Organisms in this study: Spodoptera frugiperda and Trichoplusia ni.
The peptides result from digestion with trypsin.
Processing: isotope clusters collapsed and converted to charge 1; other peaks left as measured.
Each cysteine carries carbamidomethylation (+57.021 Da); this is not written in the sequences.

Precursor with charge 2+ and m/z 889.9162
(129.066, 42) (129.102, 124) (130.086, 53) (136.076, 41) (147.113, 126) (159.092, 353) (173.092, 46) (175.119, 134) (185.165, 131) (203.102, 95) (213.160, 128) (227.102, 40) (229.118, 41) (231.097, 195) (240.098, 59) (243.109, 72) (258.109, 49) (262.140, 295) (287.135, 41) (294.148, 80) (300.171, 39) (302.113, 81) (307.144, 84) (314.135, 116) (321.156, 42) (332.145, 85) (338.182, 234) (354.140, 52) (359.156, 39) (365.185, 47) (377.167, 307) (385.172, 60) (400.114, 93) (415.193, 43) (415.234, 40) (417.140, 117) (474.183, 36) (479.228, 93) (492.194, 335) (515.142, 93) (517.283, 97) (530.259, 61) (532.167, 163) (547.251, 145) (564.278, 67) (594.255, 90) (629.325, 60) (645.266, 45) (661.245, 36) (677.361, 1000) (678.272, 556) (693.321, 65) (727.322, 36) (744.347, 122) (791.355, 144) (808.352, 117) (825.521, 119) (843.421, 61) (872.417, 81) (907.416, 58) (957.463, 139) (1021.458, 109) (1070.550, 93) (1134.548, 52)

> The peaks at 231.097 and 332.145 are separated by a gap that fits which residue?
The gap equals 101.048 and corresponds to threonine (T), which has a residue mass of 101.048.

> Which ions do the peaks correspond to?
147.113 -> y1; 294.148 -> y2; 365.185 -> y3; 479.228 -> y4; 594.255 -> y5; 693.321 -> y6; 808.352 -> y7; 907.416 -> y8; 1021.458 -> y9; 1134.548 -> y10; 231.097 -> b2; 332.145 -> b3; 872.417 -> b8; 129.102 -> y1-H2O; 130.086 -> y1-NH3; 530.259 -> y5-CH4SO; 629.325 -> y6-CH4SO; 744.347 -> y7-CH4SO; 843.421 -> y8-CH4SO; 957.463 -> y9-CH4SO; 1070.550 -> y10-CH4SO; 314.135 -> b3-H2O; 385.172 -> b4-H2O; 203.102 -> a2

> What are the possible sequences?
#1 TETANQLNVDVDNAM(+15.99)K, probability 99%

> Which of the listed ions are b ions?
b2, b3 and b8.

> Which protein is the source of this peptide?
GRIP and coiled-coil domain-containing protein 2 isoform X1 (LOC118263096, A0A9R0CVN5, Spodoptera frugiperda), residues 700 to 715; the same sequence is also encoded elsewhere (other genes: 1).